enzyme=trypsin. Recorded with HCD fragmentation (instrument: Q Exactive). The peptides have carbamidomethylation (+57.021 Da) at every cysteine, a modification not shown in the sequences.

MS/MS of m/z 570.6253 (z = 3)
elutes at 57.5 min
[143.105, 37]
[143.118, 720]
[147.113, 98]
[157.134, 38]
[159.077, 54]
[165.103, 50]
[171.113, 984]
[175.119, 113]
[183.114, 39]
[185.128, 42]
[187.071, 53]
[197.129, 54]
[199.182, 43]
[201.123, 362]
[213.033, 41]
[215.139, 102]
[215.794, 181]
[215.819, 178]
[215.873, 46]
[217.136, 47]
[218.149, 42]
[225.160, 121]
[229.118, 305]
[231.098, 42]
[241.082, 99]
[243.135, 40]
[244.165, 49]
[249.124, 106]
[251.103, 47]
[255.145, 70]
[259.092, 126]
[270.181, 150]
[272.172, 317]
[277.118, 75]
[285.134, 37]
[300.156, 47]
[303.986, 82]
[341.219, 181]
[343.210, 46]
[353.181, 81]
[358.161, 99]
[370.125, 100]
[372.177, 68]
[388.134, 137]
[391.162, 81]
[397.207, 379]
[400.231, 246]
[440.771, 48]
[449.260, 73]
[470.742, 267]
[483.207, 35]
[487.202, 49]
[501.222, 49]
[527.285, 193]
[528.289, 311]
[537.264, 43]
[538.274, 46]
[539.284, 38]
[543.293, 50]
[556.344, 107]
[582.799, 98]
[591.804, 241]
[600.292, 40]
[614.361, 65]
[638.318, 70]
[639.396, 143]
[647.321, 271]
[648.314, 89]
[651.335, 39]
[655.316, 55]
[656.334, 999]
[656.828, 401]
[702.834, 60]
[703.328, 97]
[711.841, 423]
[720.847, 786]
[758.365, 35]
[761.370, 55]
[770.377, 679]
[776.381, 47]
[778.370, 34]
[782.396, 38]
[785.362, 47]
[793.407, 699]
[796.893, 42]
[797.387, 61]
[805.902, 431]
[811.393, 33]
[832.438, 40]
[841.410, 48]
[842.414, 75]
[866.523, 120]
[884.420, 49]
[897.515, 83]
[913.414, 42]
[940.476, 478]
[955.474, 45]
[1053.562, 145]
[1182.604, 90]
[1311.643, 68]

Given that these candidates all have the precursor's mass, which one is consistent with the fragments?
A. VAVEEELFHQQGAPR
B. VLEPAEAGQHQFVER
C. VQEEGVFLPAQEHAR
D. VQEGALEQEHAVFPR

(A)
The counts of b and y ions that match are 19 for A, 2 for B, 2 for C and 3 for D.

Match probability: 99%
Marked peaks:
ion	m/z
a2	143.118
b2	171.113
y1	175.119
VE-CO internal	201.123
EL-CO internal	215.139
VE internal	229.118
EE-CO internal	231.098
EE-H2O internal	241.082
EL internal	243.135
y2-NH3	255.145
EE internal	259.092
b3	270.181
y2	272.172
FH internal	285.134
AVE internal	300.156
y3	343.210
VEE internal	358.161
EEE-H2O internal	370.125
EEL internal	372.177
EEE internal	388.134
y7++	397.207
y4	400.231
y8++	470.742
VEEE internal	487.202
EEEL internal	501.222
y9++	527.285
y5	528.289
y11++	656.334
y12-H2O++	711.841
y12++	720.847
y13-H2O++	761.370
y13++	770.377
y7-NH3	776.381
y7	793.407
y14-H2O++	796.893
y14-NH3++	797.387
y14++	805.902
y8	940.476
y9	1053.562
y10	1182.604
y11	1311.643